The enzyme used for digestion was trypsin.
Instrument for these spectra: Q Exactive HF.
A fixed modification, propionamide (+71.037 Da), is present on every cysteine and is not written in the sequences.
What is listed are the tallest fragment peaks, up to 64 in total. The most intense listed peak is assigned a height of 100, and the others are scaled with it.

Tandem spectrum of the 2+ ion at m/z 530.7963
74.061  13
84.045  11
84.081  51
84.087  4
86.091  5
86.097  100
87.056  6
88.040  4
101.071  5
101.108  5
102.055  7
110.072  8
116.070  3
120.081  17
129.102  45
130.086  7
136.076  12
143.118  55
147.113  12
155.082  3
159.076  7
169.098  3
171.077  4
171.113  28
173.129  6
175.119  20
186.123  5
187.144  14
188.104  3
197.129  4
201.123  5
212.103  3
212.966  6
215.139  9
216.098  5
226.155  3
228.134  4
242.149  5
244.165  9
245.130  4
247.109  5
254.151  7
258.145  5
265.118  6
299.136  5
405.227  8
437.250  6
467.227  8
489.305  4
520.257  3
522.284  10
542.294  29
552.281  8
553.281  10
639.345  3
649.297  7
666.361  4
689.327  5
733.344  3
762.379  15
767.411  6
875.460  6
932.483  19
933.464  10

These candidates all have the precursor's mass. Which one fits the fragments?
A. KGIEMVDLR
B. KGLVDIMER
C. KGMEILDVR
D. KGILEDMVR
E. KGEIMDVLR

D. Matched fragment ions of the b and y series: 5 for A, 5 for B, 4 for C, 8 for D and 4 for E.

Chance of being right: 99%
Explained peaks:
y1 +R 175.12
y3 +MV 405.23
y4 +D 520.26
y5 +E 649.30
y6 +L 762.38
y7 +I 875.46
y8 +G 932.48
b2 +KG 186.12
b2-NH3 169.10
a1 101.11
p-NH3^2+ 522.28
imm. E-H2O 84.05
imm. K-NH3 84.08
imm. L/I 86.10
imm. D 88.04
imm. E 102.06